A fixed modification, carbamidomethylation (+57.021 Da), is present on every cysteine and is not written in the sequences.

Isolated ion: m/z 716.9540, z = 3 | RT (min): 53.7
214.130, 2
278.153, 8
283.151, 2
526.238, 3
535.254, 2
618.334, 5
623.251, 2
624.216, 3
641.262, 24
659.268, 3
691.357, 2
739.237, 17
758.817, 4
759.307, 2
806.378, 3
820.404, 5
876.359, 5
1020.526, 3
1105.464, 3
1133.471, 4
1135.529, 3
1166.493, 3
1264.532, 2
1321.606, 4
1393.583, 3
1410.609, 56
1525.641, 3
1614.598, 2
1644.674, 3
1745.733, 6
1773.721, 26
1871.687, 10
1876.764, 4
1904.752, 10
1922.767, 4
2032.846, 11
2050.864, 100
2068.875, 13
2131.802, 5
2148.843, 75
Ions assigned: 2148.843 -> precursor | 1410.609 -> y11 | 1773.721 -> b15-H3PO4 | 641.262 -> b6-H3PO4 | 739.237 -> b6 | 1904.752 -> b16-H3PO4 | 1871.687 -> b15 | 278.153 -> y2 | 876.359 -> y14-NH3^2+ | 758.817 -> b13-H3PO4^2+ | 1525.641 -> y12 | 1166.493 -> y9 | 1393.583 -> y11-NH3 | 1644.674 -> b14-H3PO4 | 806.378 -> y6 | 624.216 -> b5 | 526.238 -> b5-H3PO4 | 1614.598 -> b13 | 283.151 -> b3-H3PO4 | 535.254 -> y4 | 214.130 -> b2 | 623.251 -> b11-H3PO4^2+
Matches:
- RGS(ph)QDDPFNMDRDQEMK (confidence 99%)
PTMs: phosphorylation on S3; Mass error: +0.0 ppm; Intensity explained: 60%; Backbone bonds with an ion: 7 of 16; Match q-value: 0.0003; Protein match: Transmembrane protein 163-like (LOC113108571, A0A6P6Q1V4); Location: 43-59; Observed mass: 2147.840 Da

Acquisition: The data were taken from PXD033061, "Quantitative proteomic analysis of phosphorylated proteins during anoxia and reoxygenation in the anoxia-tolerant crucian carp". Derived from Carassius carassius. Sample conditions: material: brain; extract: phosphopeptides (TiO2 enrichment). The proteins were cleaved with trypsin. The data come from Q Exactive.